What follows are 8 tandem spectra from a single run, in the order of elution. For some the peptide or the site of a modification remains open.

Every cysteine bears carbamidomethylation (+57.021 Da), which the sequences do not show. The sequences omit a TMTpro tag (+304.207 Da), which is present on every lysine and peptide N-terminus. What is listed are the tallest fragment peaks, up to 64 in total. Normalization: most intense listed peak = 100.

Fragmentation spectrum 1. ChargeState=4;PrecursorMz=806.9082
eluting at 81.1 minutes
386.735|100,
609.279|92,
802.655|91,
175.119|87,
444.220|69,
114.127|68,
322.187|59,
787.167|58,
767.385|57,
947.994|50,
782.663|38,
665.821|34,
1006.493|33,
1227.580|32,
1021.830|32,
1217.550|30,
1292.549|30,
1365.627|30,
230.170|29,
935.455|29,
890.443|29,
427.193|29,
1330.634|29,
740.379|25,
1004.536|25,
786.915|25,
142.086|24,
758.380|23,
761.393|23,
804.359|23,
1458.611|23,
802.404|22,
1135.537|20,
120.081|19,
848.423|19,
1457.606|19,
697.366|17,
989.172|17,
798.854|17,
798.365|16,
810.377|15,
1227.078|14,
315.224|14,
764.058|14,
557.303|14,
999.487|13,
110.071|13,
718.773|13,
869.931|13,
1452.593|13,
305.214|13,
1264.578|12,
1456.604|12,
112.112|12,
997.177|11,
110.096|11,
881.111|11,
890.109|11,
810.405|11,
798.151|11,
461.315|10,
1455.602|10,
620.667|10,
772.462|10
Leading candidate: RPVDSY(+79.97)DIPKTEEASSGFLPGDR
Probability: 0.98
Lower-ranked matches: none
Fragment annotation: 120.081 [immonium F], 175.119 [y1], 305.214 [whole tag], 386.735 [b4(2+)], 427.193 [y4-NH3], 444.220 [y4], 461.315 [b1], 557.303 [y5], 609.279 [b7(2+)], 620.667 [b10(3+)], 665.821 [b8(2+)], 697.366 [b12(3+)], 740.379 [b13(3+)], 761.393 [y7], 764.058 [b14(3+)], 772.462 [b4], 802.404 [prec-H2O(4+)], 802.655 [prec-NH3(4+)], 848.423 [y8], 890.109 [b18(3+)], 890.443 [b18(3+) M+1], 935.455 [y9], 947.994 [y15(2+)], 1004.536 [y16(2+)], 1006.493 [y10], 1135.537 [y11], 1217.550 [b7], 1227.078 [y19(2+)], 1227.580 [y19(2+) M+1], 1264.578 [y12], 1330.634 [b8], 1365.627 [y13]

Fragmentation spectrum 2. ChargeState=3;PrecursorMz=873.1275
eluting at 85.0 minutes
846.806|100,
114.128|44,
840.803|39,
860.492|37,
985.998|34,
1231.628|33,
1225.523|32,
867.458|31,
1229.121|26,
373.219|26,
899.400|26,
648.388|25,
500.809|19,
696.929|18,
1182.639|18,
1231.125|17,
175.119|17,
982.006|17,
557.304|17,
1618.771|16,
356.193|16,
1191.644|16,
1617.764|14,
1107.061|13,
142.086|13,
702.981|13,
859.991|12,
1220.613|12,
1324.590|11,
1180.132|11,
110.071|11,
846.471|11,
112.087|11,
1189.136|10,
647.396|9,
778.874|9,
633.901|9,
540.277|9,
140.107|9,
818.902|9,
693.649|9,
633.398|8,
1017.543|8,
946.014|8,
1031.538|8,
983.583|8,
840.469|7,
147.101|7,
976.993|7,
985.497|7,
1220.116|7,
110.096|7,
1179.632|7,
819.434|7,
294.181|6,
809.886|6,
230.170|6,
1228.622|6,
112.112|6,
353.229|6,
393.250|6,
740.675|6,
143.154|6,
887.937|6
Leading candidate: TLEPVRPPVVPNDY(+79.97)VPSPTR
Probability: 0.90
Lower-ranked matches: none
Fragment annotation: 112.087 [immonium R-NH3], 175.119 [y1], 294.181 [internal PPV], 353.229 [internal PVR], 356.193 [y3-NH3], 373.219 [y3], 393.250 [internal PPVV], 500.809 [b6(2+)], 540.277 [y5-NH3], 557.304 [y5], 647.396 [b9(2+)], 648.388 [b3], 696.929 [b10(2+)], 840.469 [prec-H3PO4(3+)], 859.991 [b13(2+)], 867.458 [prec-NH3(3+)], 899.400 [y7], 976.993 [y17-NH3(2+)], 983.583 [b6-NH3], 985.497 [y17(2+)], 1225.523 [y10], 1324.590 [y11], 1617.764 [y14], 1618.771 [y14 M+1]

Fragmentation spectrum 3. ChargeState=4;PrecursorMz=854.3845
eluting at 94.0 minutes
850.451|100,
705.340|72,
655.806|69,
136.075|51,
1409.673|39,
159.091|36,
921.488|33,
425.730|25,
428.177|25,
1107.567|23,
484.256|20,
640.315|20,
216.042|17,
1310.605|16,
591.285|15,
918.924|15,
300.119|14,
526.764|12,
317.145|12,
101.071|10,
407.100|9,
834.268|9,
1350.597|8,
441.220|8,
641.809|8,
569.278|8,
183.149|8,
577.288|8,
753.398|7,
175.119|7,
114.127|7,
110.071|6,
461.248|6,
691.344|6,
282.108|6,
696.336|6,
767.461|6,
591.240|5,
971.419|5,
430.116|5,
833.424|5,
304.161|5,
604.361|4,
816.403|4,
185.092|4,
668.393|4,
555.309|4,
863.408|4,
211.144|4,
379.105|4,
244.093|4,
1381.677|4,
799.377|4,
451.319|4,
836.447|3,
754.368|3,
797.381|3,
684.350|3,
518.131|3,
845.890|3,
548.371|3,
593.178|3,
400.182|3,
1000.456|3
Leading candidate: ASNICDTDSHVSSSTS(+79.97)VRFY(+79.97)PHDVIR
Probability: 0.15
Lower-ranked matches: ASNICDTDSHVSSS(+79.97)TSVRFY(+79.97)PHDVIR - 0.10; ASNICDTDSHVSS(+79.97)STSVRFY(+79.97)PHDVIR - 0.10; ASNICDTDSHVSSST(+79.97)SVRFY(+79.97)PHDVIR - 0.10
Fragment annotation (best match): 110.071 [immonium H], 136.075 [immonium Y], 175.119 [y1], 216.042 [immonium Y(ph)], 593.178 [internal Y(+79.97)PHD], 641.809 [y9(2+)], 691.344 [y10(2+)], 863.408 [y14-H3PO4(2+)], 1381.677 [y10]

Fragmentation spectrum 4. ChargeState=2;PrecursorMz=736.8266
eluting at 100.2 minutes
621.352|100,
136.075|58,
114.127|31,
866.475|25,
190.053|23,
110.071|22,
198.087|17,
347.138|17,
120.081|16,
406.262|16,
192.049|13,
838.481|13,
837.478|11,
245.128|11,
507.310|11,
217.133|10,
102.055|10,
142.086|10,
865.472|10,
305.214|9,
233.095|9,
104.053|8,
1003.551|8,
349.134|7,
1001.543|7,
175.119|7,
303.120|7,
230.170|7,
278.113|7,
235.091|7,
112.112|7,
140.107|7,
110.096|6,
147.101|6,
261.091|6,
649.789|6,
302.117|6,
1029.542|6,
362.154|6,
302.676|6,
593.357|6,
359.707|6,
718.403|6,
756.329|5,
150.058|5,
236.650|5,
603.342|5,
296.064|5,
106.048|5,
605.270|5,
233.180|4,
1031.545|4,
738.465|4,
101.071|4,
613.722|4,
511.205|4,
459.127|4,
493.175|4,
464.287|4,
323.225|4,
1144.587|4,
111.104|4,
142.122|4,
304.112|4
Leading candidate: TTNPFYNT(+79.97)M
Probability: 0.80
Lower-ranked matches: TTNPFY(+79.97)NTM - 0.20
Fragment annotation (best match): 104.053 [immonium M], 120.081 [immonium F], 136.075 [immonium Y], 150.058 [y1], 233.095 [y2-H3PO4], 305.214 [whole tag], 347.138 [y3-H3PO4], 406.262 [b1], 459.127 [internal YNT(+79.97)], 507.310 [b2], 593.357 [a3], 603.342 [b3-H2O], 621.352 [b3], 718.403 [b4], 837.478 [a5], 865.472 [b5]

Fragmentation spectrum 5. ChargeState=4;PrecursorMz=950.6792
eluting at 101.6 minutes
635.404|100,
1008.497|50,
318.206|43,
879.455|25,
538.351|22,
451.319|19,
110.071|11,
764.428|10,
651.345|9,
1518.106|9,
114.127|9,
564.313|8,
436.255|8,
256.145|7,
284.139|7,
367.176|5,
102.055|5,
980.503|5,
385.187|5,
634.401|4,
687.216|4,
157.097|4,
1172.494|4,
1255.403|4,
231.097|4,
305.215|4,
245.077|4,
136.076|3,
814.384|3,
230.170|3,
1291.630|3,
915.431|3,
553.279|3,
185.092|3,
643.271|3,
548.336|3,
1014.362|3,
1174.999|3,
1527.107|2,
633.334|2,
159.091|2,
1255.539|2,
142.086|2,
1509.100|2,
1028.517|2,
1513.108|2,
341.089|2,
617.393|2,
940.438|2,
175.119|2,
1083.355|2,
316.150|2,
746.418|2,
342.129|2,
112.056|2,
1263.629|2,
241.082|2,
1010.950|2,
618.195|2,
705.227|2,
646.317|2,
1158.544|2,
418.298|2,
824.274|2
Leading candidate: MQSLDEPWTEEEGDGSDHPYY(+79.97)NSIPSK
Probability: 0.45
Lower-ranked matches: MQSLDEPWTEEEGDGSDHPY(+79.97)YNSIPSK - 0.40
Fragment annotation (best match): 102.055 [immonium E], 110.071 [immonium H], 136.076 [immonium Y], 157.097 [internal PS-CO], 159.091 [immonium W], 185.092 [internal PS], 231.097 [internal TE], 245.077 [internal DE], 256.145 [internal PW-CO], 284.139 [internal PW], 305.215 [whole tag], 316.150 [internal SLD], 318.206 [y3(2+)], 342.129 [internal DEP], 367.176 [internal PWT-H2O], 385.187 [internal PWT], 436.255 [b1], 451.319 [y1], 538.351 [y2], 564.313 [b2], 617.393 [y3-H2O], 618.195 [internal PYY(+79.97)N], 633.334 [b3-H2O], 635.404 [y3], 643.271 [internal PWTEE], 651.345 [b3], 705.227 [internal PYY(+79.97)NS], 746.418 [b4-H2O], 764.428 [b4], 879.455 [b5], 980.503 [a6], 1008.497 [b6], 1010.950 [y15(2+)], 1263.629 [a8], 1291.630 [b8], 1518.106 [b23-NH3(2+)]

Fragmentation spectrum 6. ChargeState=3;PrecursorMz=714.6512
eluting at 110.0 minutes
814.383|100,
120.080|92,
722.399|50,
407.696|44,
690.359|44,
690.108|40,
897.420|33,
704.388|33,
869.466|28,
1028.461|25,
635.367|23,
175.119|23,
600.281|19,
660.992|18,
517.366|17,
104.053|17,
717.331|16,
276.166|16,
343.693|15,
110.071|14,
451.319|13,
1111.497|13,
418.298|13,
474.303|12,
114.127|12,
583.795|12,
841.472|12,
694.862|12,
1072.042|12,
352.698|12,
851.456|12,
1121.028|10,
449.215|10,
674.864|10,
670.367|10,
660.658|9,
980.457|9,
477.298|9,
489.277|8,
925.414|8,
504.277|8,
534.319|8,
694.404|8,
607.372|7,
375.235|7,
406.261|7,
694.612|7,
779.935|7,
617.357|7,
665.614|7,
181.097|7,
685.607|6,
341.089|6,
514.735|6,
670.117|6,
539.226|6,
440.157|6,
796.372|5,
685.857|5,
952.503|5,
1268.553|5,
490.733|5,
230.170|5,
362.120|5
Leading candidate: TAGTSFM(+15.99)MT(+79.97)PY(+79.97)VVTR
Probability: 0.98
Lower-ranked matches: none
Fragment annotation: 104.053 [immonium M], 120.080 [immonium F], 175.119 [y1], 276.166 [y2], 341.089 [internal PY(+79.97)], 375.235 [y3], 406.261 [b1], 407.696 [y6(2+)], 440.157 [internal PY(+79.97)V], 449.215 [y7-H3PO4(2+)], 474.303 [y4], 477.298 [b2], 514.735 [y8-H3PO4(2+)], 534.319 [b3], 539.226 [internal PY(+79.97)VV], 607.372 [a4], 617.357 [b4-H2O], 635.367 [b4], 694.404 [a5], 704.388 [b5-H2O], 717.331 [y5], 722.399 [b5], 796.372 [y6-H2O], 814.383 [y6], 841.472 [a6], 851.456 [b6-H2O], 869.466 [b6], 897.420 [y7-H3PO4], 952.503 [b7-CH4SO], 1028.461 [y8-H3PO4]

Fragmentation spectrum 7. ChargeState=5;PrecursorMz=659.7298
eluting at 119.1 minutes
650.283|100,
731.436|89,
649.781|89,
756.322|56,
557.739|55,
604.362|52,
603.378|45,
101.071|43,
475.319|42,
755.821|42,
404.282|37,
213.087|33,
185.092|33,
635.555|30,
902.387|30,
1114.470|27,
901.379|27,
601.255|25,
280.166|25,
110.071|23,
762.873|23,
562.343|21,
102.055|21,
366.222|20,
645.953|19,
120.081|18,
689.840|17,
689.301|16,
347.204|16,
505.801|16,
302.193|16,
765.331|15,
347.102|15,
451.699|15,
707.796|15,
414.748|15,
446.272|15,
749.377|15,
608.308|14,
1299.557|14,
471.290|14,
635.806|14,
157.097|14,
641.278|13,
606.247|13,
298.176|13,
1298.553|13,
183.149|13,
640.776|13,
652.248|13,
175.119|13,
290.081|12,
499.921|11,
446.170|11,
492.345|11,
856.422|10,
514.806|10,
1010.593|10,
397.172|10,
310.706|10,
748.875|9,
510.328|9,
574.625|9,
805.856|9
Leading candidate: VAQQPLSLVGCEVVPDPSPDHLY(+79.97)SFR
Probability: 0.90
Lower-ranked matches: none
Fragment annotation: 101.071 [immonium Q], 102.055 [immonium E], 110.071 [immonium H], 120.081 [immonium F], 157.097 [internal VG], 175.119 [y1], 185.092 [internal PS], 213.087 [internal PD], 280.166 [internal PLS-H2O], 290.081 [internal CE], 298.176 [internal PLS], 347.102 [internal GCE], 397.172 [internal PDPS], 404.282 [b1], 446.170 [internal VGCE], 451.699 [y6(2+)], 475.319 [b2], 510.328 [internal PLSLV], 557.739 [y8(2+)], 601.255 [y9(2+)], 603.378 [b3], 640.776 [y10-H2O(2+)], 641.278 [y10-H2O(2+) M+1], 649.781 [y10(2+)], 650.283 [y10(2+) M+1], 652.248 [y4], 731.436 [b4], 755.821 [y12(2+)], 756.322 [y12(2+) M+1], 765.331 [y5], 902.387 [y6], 1010.593 [b7-H2O], 1114.470 [y8], 1298.553 [y10], 1299.557 [y10 M+1]

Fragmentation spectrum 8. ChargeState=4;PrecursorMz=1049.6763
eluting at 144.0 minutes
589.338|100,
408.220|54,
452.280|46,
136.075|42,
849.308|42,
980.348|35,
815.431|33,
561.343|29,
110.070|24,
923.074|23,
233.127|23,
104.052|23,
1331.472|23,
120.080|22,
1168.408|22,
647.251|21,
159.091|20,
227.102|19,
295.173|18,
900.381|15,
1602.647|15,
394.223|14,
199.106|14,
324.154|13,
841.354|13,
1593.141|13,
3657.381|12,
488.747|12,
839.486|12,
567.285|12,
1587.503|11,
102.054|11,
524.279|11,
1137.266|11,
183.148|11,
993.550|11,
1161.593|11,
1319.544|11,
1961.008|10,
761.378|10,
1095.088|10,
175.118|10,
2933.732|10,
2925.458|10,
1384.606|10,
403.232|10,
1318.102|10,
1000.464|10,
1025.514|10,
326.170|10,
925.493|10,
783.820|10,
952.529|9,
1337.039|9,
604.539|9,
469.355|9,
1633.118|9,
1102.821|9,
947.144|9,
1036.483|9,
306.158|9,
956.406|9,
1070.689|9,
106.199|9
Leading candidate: FHPEPYGLEDDQRSMGY(+79.97)DDLDYGMMSDY(+79.97)GTAR
Probability: 0.50
Lower-ranked matches: FHPEPY(+79.97)GLEDDQRSMGYDDLDYGMMSDY(+79.97)GTAR - 0.35; FHPEPYGLEDDQRS(+79.97)MGYDDLDYGMMSDY(+79.97)GTAR - 0.05
Fragment annotation (best match): 102.054 [immonium E], 104.052 [immonium M], 110.070 [immonium H], 120.080 [immonium F], 136.075 [immonium Y], 175.118 [y1], 199.106 [internal PE-CO], 227.102 [internal PE], 295.173 [b2(2+)], 324.154 [internal PEP], 408.220 [b4(2+)], 452.280 [b1], 561.343 [a2], 589.338 [b2], 647.251 [y5], 815.431 [b4], 841.354 [b18(3+)], 849.308 [y7], 980.348 [y8], 1168.408 [y10], 1331.472 [y11]

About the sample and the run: Sample origin: Homo sapiens. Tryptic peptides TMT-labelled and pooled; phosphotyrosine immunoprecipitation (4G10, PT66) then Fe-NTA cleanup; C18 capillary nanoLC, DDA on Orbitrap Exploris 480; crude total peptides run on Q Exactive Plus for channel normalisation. The sample: strain: Panc 04.03; material: pancreatic cancer cells. Digestion of the proteins employed trypsin. Fragmentation: HCD; instrument: Orbitrap Exploris 480.